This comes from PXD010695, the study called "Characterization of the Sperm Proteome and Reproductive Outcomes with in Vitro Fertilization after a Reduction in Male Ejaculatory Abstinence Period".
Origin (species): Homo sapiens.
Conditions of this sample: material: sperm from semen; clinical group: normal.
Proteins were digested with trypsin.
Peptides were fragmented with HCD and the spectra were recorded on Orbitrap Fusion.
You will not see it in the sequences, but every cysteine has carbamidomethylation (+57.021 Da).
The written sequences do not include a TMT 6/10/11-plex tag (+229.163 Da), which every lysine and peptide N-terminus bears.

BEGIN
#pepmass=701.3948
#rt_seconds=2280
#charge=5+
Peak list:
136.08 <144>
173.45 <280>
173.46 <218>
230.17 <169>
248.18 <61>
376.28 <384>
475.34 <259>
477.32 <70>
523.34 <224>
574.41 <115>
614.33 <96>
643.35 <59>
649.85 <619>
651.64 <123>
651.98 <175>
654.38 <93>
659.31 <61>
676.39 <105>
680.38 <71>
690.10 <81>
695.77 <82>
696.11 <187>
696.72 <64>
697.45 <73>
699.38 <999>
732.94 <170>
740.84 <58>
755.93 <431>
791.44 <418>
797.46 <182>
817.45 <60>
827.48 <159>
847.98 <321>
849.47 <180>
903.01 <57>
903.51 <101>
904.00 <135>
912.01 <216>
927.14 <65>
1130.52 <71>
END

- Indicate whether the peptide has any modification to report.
  The answer is no.

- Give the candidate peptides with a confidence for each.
  SVRPNDEVTAVLAVQTELKECMVVK
Confidence in the match: 0.90

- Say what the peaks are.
  cleaved tag = 230.17 | y1 = 376.28 | y2 = 475.34 | y3 = 574.41 | b9++ = 614.33 | b10++ = 649.85 | y7++ = 676.39 | b11++ = 699.38 | y8++ = 732.94 | b12++ = 755.93 | b13++ = 791.44 | y9++ = 797.46 | y10++ = 847.98 | y11-H2O++ = 903.01 | y11-NH3++ = 903.51 | y11-NH3++ M+1 = 904.00 | y11++ = 912.01